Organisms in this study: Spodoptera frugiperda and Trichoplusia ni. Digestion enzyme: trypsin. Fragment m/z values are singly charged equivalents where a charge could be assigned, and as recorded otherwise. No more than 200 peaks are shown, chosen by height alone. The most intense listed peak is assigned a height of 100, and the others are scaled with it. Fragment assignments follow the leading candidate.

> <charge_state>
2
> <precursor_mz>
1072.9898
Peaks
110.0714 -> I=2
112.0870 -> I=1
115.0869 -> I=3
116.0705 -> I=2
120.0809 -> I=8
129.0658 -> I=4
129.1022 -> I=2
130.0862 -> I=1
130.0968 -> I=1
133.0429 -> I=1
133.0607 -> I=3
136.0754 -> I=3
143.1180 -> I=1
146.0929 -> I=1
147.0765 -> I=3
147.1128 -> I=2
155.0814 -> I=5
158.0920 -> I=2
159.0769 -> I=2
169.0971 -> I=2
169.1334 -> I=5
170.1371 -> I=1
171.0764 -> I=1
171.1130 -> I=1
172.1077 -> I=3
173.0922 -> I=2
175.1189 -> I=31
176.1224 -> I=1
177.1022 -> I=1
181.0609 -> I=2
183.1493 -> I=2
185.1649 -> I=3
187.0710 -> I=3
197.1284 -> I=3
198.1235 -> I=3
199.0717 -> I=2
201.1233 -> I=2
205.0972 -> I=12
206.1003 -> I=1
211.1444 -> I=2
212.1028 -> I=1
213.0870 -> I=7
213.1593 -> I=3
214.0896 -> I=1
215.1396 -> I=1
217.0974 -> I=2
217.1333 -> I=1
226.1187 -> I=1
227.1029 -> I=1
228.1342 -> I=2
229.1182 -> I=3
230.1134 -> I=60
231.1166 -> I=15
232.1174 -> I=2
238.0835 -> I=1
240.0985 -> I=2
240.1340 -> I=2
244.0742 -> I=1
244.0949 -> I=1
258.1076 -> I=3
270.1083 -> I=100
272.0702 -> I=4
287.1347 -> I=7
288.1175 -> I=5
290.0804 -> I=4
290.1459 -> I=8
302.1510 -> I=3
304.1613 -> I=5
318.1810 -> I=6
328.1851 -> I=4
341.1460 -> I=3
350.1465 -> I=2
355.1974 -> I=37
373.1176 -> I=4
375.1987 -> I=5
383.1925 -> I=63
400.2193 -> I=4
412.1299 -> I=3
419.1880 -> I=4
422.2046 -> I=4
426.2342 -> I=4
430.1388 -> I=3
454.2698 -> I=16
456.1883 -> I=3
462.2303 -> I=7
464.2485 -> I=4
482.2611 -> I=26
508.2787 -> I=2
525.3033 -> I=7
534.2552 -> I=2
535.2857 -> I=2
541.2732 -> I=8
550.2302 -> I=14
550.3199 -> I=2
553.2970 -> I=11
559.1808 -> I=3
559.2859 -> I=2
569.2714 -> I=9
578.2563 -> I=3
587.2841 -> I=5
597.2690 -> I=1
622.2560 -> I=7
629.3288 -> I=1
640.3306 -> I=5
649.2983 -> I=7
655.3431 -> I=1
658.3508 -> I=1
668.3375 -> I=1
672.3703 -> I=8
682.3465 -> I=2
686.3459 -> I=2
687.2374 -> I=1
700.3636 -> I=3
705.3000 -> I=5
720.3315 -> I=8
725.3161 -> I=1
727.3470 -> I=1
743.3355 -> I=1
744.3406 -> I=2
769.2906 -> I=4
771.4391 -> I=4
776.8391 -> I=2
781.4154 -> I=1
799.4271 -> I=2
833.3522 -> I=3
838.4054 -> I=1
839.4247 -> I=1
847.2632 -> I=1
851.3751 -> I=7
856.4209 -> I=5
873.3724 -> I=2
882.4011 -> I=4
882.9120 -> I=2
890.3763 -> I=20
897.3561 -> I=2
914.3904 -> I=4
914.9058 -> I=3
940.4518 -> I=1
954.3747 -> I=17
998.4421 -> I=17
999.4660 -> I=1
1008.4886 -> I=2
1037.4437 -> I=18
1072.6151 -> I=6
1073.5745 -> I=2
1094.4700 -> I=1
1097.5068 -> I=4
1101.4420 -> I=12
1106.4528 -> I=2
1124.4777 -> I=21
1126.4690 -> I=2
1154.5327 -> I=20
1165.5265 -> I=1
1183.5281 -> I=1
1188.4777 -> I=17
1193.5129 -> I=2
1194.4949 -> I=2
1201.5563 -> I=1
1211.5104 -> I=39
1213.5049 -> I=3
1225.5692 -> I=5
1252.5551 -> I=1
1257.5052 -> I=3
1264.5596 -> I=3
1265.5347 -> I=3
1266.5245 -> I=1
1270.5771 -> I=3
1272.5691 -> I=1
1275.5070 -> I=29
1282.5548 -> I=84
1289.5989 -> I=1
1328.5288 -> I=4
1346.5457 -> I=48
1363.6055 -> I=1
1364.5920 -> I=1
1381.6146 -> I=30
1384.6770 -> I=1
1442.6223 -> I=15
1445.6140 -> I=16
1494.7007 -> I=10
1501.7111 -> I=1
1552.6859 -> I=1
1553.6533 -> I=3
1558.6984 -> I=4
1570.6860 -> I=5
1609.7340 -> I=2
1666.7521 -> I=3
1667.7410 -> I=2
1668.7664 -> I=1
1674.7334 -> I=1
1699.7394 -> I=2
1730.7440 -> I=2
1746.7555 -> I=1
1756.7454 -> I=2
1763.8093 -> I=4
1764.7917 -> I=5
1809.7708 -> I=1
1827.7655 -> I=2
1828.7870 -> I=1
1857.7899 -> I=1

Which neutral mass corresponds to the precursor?
It is 2143.965 Da, since (m/z − 1.00728) × 2 gives that value.

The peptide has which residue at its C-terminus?
Arginine [R].

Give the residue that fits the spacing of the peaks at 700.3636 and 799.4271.
The spacing of 99.0635 matches valine (V), whose residue mass is 99.0684.

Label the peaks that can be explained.
175.1189  y_1 +R
304.1613  y_2 +E
375.1987  y_3 +A
462.2303  y_4 +S
622.2560  y_5 +C(+57.02)
769.2906  y_6 +M(+15.99)
897.3561  y_7 +Q
954.3747  y_8 +G
1101.4420  y_9 +F
1188.4777  y_10 +S
1275.5070  y_11 +S
1346.5457  y_12 +A
1445.6140  y_13 +V
1558.6984  y_14 +L
1730.7440  y_16 +GD
205.0972  b_2 +FG
318.1810  b_3 +L
587.2841  b_6 +PGD
700.3636  b_7 +L
799.4271  b_8 +V
158.0920  y_1-NH3
287.1347  y_2-NH3
705.3000  y_6-CH4SO
833.3522  y_7-CH4SO
890.3763  y_8-CH4SO
1037.4437  y_9-CH4SO
1124.4777  y_10-CH4SO
1211.5104  y_11-CH4SO
1257.5052  y_11-H2O
1282.5548  y_12-CH4SO
1328.5288  y_12-H2O
1381.6146  y_13-CH4SO
1494.7007  y_14-CH4SO
1609.7340  y_15-CH4SO
1666.7521  y_16-CH4SO
1763.8093  y_17-CH4SO
569.2714  b_6-H2O
177.1022  a_2
559.2859  a_6
672.3703  a_7
771.4391  a_8
270.1083  internal PGD
288.1175  internal SAE
328.1851  internal DLV
383.1925  internal LPGD
482.2611  internal PGDLV
553.2970  internal PGDLVA
112.0870  R-NH3 immonium
120.0809  F immonium
133.0429  C(cam) immonium
176.1224  y_1 isotope
206.1003  b_2 isotope
1667.7410  y_16-CH4SO isotope
1668.7664  y_16-CH4SO 2nd isotope
1764.7917  y_17-CH4SO isotope

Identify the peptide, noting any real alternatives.
FGLPGDLVASSFGQM(+15.99)C(+57.02)SAER
P(correct): 99%